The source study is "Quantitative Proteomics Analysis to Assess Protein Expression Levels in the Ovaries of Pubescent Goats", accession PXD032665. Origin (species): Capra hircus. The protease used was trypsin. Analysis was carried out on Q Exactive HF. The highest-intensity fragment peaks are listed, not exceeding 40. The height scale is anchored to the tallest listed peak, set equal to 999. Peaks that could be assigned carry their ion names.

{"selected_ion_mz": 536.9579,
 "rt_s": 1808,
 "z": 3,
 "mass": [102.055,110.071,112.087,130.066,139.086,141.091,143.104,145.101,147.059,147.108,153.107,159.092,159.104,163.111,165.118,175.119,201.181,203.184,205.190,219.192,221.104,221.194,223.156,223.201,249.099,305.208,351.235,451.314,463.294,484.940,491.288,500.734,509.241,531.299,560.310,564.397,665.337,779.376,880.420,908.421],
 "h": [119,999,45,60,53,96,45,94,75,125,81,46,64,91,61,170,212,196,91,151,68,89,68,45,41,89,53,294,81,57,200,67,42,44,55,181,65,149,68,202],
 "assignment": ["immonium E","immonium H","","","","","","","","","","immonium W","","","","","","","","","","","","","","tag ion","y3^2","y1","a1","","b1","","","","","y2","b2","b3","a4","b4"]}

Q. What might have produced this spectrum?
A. (+304.21)-WC(+71.04)NEHLK(+304.21)
Match probability: 0.90

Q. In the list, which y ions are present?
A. y1, y2 and y3.

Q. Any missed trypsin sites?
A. The peptide contains none.